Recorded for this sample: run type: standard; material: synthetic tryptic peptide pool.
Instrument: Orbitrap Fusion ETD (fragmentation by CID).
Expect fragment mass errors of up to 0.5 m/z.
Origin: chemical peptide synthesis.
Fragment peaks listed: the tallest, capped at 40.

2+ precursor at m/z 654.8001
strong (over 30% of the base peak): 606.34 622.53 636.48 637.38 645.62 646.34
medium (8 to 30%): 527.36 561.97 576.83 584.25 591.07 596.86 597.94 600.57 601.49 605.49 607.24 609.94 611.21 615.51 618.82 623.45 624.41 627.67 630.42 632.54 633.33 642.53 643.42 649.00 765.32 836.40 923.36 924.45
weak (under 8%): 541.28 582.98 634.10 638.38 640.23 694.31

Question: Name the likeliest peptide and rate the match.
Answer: VSAQSAADESSEK (99%)

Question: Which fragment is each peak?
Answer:
561.97,y11^2+
605.49,y12^2+
615.51,b7
645.62,p-H2O^2+
694.31,y6
765.32,y7
836.40,y8
923.36,y9
924.45,y9 iso1

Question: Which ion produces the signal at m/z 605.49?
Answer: m/z 605.49 represents y12^2+, namely the last 12 residues (SAQSAADESSEK), charge 2+.

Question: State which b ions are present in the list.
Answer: b7.